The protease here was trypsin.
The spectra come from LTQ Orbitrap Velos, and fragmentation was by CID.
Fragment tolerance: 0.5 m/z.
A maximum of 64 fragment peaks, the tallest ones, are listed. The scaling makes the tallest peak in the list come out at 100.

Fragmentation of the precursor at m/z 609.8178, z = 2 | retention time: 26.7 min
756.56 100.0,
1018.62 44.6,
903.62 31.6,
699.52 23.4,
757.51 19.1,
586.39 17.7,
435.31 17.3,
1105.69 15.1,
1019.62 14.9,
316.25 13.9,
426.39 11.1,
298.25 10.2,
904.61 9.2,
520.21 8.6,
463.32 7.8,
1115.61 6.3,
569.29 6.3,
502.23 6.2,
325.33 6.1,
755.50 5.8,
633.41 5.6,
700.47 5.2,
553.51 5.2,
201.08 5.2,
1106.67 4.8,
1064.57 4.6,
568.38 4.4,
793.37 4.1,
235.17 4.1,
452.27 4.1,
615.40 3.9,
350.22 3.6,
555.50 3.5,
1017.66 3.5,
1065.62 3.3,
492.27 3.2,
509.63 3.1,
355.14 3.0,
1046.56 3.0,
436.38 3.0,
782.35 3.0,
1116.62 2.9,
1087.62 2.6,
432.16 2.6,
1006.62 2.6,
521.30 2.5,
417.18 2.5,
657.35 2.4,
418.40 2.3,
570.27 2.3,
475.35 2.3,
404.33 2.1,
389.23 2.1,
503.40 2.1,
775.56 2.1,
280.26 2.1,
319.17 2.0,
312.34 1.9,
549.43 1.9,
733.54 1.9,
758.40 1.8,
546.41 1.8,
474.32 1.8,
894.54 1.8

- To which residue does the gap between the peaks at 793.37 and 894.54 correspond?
  Subtraction gives 101.17, which matches the residue mass of threonine (T) (101.05).

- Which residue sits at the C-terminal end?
  That is lysine (K).

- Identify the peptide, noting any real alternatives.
    LSDFGLC(cam)TGLK(+8): 99%

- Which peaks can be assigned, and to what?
  - 325.33: y3
- 426.39: y4
- 586.39: y5
- 699.52: y6
- 756.56: y7
- 903.62: y8
- 1018.62: y9
- 1105.69: y10
- 553.51: y10^2
- 201.08: b2
- 316.25: b3
- 463.32: b4
- 520.21: b5
- 633.41: b6
- 793.37: b7
- 894.54: b8
- 1064.57: b10
- 568.38: y5-H2O
- 569.29: y5-NH3
- 1087.62: y10-H2O
- 298.25: b3-H2O
- 502.23: b5-H2O
- 615.40: b6-H2O
- 1046.56: b10-H2O
- 435.31: a4
- 503.40: b5-H2O M+1
- 521.30: b5 M+1
- 570.27: y5-NH3 M+1
- 700.47: y6 M+1
- 757.51: y7 M+1
- 904.61: y8 M+1
- 1019.62: y9 M+1
- 1065.62: b10 M+1
- 1106.67: y10 M+1

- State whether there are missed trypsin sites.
  Zero missed sites.

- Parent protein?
  Serine/threonine-protein kinase 38 (Stk38, Q91VJ4), residues 228 to 238 (shared; other genes: 1).